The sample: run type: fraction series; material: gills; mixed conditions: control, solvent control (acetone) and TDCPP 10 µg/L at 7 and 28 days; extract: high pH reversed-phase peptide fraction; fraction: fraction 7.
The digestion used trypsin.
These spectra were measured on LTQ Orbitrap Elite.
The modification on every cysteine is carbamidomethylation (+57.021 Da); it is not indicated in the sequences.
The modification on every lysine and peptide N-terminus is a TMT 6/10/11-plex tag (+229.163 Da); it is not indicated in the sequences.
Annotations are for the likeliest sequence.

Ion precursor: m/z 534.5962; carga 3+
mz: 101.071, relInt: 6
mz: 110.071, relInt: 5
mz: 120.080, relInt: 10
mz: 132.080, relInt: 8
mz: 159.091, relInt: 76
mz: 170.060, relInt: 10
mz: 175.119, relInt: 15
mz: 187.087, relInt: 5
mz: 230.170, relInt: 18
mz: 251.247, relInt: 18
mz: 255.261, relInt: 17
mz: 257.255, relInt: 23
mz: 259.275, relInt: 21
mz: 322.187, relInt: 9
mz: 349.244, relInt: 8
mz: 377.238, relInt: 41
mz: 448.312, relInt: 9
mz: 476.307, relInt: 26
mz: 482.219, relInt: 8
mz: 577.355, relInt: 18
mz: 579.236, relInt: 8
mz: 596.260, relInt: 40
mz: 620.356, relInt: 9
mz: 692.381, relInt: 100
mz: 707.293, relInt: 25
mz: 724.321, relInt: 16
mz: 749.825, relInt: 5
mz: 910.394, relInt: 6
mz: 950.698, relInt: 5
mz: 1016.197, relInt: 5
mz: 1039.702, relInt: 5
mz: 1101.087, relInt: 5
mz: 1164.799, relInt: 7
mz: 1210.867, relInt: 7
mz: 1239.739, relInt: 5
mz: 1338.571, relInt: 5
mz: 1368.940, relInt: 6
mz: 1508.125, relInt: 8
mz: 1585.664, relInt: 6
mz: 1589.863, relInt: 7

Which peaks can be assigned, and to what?
y1+ +R 175.119, y2+ +F 322.187, y3+ +C 482.219, y4+ +N 596.260, y5+ +Q 724.321, y6+ +W 910.394, b1+ +F 377.238, b2+ +V 476.307, b3+ +T 577.355, b4+ +D 692.381, y4-NH3+ 579.236, y5-NH3+ 707.293, a1+ 349.244, a2+ 448.312, imm(Q) 101.071, imm(F) 120.080, imm(W) 159.091, cleaved tag 230.170

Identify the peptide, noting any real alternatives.
FVTDWQNCFR, firm